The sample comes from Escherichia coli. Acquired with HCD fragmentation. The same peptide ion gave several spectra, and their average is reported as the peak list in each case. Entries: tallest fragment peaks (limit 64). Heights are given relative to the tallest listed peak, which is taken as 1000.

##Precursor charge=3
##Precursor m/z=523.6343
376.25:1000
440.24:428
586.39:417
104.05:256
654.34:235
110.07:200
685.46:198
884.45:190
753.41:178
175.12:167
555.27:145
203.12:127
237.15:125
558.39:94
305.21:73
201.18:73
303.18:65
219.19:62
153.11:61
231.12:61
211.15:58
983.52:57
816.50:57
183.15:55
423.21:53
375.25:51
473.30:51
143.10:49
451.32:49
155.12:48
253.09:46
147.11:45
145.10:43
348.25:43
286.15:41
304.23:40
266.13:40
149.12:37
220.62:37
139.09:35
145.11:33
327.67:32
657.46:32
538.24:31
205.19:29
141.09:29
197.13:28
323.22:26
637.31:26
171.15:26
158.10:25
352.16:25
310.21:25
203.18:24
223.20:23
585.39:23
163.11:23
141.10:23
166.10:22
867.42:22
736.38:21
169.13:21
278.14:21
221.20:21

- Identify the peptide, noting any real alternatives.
  [+304.2054]-APLVMVVDHQR
Posterior probability: 0.99

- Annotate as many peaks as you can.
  {"104.05": "immonium M", "110.07": "immonium H", "175.12": "y1", "183.15": "internal PL-CO", "203.12": "internal VM-CO", "211.15": "internal PL", "220.62": "y3++", "231.12": "internal VM", "253.09": "internal DH", "266.13": "internal HQ", "278.14": "y4++", "286.15": "y2-NH3", "303.18": "y2", "305.21": "cleaved tag", "310.21": "internal PLV", "327.67": "y5++", "348.25": "a1", "352.16": "internal VDH", "376.25": "b1", "423.21": "y3-NH3", "440.24": "y3", "473.30": "b2", "538.24": "y4-NH3", "555.27": "y4", "558.39": "a3", "586.39": "b3", "637.31": "y5-NH3", "654.34": "y5", "657.46": "a4", "685.46": "b4", "736.38": "y6-NH3", "753.41": "y6", "816.50": "b5", "867.42": "y7-NH3", "884.45": "y7", "983.52": "y8"}